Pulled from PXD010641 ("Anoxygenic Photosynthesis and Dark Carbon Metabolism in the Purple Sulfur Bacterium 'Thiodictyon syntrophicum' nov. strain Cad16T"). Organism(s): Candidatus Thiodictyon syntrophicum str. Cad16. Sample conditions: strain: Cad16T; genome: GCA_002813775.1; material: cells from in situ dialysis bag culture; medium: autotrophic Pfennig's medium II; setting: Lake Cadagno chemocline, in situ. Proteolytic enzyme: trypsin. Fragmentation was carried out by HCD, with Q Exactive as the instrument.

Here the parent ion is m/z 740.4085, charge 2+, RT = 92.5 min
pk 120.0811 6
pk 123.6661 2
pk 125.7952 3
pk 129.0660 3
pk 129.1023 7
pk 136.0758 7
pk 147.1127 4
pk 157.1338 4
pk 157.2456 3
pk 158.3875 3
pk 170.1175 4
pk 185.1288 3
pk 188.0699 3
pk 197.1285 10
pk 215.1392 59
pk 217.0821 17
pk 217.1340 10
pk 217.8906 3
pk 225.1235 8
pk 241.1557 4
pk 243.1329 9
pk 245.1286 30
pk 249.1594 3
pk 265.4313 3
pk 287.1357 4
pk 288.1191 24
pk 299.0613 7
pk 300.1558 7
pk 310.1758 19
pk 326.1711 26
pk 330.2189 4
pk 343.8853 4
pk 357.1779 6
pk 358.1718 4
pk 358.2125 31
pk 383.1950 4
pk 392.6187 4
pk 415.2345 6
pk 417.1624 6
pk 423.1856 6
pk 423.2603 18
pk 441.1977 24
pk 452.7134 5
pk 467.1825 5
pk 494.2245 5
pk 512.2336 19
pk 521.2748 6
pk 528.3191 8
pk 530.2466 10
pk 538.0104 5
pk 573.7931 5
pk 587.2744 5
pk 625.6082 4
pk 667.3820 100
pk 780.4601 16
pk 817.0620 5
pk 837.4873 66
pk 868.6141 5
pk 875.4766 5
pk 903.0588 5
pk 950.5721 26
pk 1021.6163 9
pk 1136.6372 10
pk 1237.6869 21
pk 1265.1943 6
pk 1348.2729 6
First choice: EITDALGIPFIYK - secure
Modified residues: none | Chemical formula: C71H110N14O20 | Precursor mass error: +0.2 ppm | Share of listed intensity explained: 79% | Cleavages seen: 10 of 12 | Organism: Candidatus Thiodictyon | Measured neutral mass: 1478.802 Da
Identified fragments: y1+ +K at 147.1127 | y2+ +Y at 310.1758 | y3+ +I at 423.2603 | y5+ +PF at 667.3820 | y6+ +I at 780.4601 | y7+ +G at 837.4873 | y8+ +L at 950.5721 | y9+ +A at 1021.6163 | y10+ +D at 1136.6372 | y11+ +T at 1237.6869 | b2+ +EI at 243.1329 | b5+ +TDA at 530.2466 | y1-H2O+ at 129.1023 | b2-H2O+ at 225.1235 | b3-H2O+ at 326.1711 | b4-H2O+ at 441.1977 | b5-H2O+ at 512.2336 | a2+ at 215.1392 | internal-AL-CO at 157.1338 | internal-AL at 185.1288 | internal-TD at 217.0821 | internal-PF-CO at 217.1340 | internal-PF at 245.1286 | internal-TDA at 288.1191 | internal-DAL at 300.1558 | internal-DALG at 357.1779 | internal-IPF at 358.2125 | internal-GIPF at 415.2345 | internal-PFIY at 521.2748 | F immonium at 120.0811 | Y immonium at 136.0758